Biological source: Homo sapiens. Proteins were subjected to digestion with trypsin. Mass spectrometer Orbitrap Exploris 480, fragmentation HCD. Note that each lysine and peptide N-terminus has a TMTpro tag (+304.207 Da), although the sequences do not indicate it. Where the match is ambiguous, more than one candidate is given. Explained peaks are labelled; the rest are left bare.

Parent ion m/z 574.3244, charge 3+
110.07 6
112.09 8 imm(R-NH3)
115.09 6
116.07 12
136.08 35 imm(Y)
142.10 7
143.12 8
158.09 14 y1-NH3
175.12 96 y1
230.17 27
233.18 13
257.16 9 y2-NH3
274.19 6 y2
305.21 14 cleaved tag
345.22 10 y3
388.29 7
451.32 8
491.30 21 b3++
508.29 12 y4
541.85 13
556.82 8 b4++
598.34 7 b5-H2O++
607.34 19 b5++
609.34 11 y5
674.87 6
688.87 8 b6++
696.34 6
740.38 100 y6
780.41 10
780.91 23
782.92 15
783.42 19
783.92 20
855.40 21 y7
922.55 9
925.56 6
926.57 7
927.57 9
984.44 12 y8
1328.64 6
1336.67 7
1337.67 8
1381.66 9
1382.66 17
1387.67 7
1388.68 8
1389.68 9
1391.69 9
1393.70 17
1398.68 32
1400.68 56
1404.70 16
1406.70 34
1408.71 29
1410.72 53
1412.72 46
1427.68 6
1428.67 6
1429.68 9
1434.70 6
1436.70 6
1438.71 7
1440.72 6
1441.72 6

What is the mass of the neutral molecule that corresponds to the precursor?
Take the m/z, subtract 1.00728, multiply what remains by 3, and you get 1719.951 Da.

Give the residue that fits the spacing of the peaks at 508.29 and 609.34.
The interval measures 101.05 and matches threonine (T), residue mass 101.05.

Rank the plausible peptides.
KEDMTYAVR
Assignment confidence: 0.99

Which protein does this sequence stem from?
Serine/arginine-rich splicing factor 1 (SRSF1, Q07955), residues 165 to 173.

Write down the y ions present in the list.
y1, y2, y3, y4, y5, y6, y7 and y8.

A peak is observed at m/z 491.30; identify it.
The signal at m/z 491.30 is annotated b3++: the first 3 residues (KED), charge 2+.